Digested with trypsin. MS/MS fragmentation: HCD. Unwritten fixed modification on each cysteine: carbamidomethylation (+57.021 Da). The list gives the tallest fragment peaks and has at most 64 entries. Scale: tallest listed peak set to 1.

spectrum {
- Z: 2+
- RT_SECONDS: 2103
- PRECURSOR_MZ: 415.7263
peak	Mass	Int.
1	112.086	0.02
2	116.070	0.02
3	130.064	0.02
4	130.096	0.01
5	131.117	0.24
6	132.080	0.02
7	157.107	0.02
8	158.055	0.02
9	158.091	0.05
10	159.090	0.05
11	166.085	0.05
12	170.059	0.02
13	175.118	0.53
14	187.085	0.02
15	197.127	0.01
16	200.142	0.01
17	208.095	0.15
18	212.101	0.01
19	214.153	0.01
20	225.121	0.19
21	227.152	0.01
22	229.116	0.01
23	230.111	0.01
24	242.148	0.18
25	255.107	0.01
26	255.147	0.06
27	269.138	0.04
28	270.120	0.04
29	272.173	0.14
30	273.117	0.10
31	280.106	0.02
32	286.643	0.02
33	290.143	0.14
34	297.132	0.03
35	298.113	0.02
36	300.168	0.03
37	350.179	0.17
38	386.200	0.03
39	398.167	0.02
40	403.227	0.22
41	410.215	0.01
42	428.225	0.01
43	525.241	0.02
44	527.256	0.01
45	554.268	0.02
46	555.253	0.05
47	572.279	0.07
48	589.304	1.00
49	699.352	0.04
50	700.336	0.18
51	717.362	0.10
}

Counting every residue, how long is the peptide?
Number of residues: 6.

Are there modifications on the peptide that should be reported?
No, none.

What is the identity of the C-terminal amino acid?
R, arginine.

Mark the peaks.
175.118 -> y(1); 290.143 -> y(2); 403.227 -> y(3); 589.304 -> y(4); 717.362 -> y(5); 242.148 -> b(2); 428.225 -> b(3); 157.107 -> y(1)-H2O; 158.091 -> y(1)-NH3; 273.117 -> y(2)-NH3; 386.200 -> y(3)-NH3; 572.279 -> y(4)-NH3; 286.643 -> y(4)-NH3++; 699.352 -> y(5)-H2O; 700.336 -> y(5)-NH3; 350.179 -> y(5)-H2O++; 225.121 -> b(2)-NH3; 410.215 -> b(3)-H2O; 214.153 -> a(2); 229.116 -> internal ID; 272.173 -> internal WI-CO; 300.168 -> internal WI; 112.086 -> immonium R-NH3; 159.090 -> immonium W

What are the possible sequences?
1. IQWIDR | confident, 99%

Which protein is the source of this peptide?
Ubiquitin carboxyl-terminal hydrolase 9X (USP9X, Q93008), residues 549 to 554.

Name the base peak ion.
The ion y(4) accounts for m/z 589.304: the last 4 residues (WIDR), charge 1+.